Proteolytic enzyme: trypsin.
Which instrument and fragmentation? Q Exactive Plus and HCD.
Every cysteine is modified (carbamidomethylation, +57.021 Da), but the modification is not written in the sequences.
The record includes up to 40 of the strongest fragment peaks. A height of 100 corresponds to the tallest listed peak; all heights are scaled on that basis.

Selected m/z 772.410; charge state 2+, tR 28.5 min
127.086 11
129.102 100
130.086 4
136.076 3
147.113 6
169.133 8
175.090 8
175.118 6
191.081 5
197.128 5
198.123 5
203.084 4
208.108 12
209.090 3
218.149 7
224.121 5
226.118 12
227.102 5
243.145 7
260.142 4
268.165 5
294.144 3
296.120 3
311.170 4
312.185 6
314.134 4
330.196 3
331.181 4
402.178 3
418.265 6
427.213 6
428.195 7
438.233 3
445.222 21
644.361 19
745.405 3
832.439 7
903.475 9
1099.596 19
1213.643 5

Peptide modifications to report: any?
No reportable modification.

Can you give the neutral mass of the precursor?
1542.805 Da, which is the difference m/z − 1.00728 multiplied by 2.

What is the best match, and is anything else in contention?
AMKNPVASTPESIAK, probability 99%

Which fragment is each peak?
{"129.102": "y1-H2O", "130.086": "y1-NH3", "147.113": "y1", "175.090": "a2", "203.084": "b2", "218.149": "y2", "268.165": "int(PVA)", "311.170": "int(NPV)", "314.134": "int(PES)", "331.181": "b3", "418.265": "y4", "427.213": "b4-H2O", "428.195": "b4-NH3", "445.222": "b4", "644.361": "y6", "745.405": "y7", "832.439": "y8", "903.475": "y9", "1099.596": "y11", "1213.643": "y12"}

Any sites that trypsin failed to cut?
1 missed, following K3.

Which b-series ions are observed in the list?
b2, b3 and b4.

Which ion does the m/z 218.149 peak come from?
The signal at m/z 218.149 corresponds to y2, namely the last 2 residues (AK), charge 1+.

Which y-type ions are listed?
y1, y2, y4, y6, y7, y8, y9, y11 and y12.